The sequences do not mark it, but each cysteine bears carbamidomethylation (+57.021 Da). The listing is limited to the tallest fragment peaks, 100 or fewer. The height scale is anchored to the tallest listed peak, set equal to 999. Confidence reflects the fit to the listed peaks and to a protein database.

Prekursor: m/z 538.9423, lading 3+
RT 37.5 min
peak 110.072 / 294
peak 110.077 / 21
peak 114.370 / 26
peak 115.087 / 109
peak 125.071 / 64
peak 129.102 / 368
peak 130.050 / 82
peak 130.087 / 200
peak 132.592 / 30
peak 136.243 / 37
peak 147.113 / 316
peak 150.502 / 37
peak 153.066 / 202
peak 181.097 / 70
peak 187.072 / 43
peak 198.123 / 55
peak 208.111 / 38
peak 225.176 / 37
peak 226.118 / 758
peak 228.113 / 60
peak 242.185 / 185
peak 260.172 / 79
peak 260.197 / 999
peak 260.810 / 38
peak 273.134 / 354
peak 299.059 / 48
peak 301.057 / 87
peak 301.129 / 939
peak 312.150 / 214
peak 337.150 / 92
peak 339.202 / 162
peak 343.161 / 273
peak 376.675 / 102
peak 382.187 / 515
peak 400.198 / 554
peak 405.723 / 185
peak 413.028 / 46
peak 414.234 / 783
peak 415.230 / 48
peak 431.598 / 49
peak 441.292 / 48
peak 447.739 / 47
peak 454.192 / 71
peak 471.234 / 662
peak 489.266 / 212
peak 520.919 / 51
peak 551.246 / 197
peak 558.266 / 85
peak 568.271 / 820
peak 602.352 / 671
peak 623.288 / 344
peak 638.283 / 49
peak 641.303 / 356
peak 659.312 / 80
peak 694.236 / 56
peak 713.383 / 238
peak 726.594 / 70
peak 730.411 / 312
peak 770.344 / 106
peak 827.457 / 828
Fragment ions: 147.113 y1, 260.197 y2, 489.266 y4, 602.352 y5, 730.411 y6, 827.457 y7, 414.234 y7++, 301.129 b2, 400.198 b3, 471.234 b4, 558.266 b5, 659.312 b6, 129.102 y1-H2O, 130.087 y1-NH3, 242.185 y2-H2O, 713.383 y6-NH3, 405.723 y7-NH3++, 382.187 b3-H2O, 641.303 b6-H2O, 770.344 b7-H2O, 273.134 a2, 198.123 int PQ-CO, 226.118 int PQ, 339.202 int PQL, 343.161 int LND, 568.271 int PQLND, 110.072 imm H
Candidate: HYVASTEPQLNDLK [near certain]
PTMs: none
Molecular formula: C71H111N19O24
Monoisotopic mass: 1613.8049 Da
Share of listed intensity explained: 81%
Bond coverage: 11 of 13
Protein: E3 ubiquitin-protein ligase TRIM31 (TRIM31, Q9BZY9)
Position in protein: 216-229
Protein's organism: Homo sapiens
Measured neutral mass: 1613.805 Da

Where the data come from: Species sampled: Homo sapiens. Enzymatic digestion was performed using trypsin. Fragmentation technique: HCD.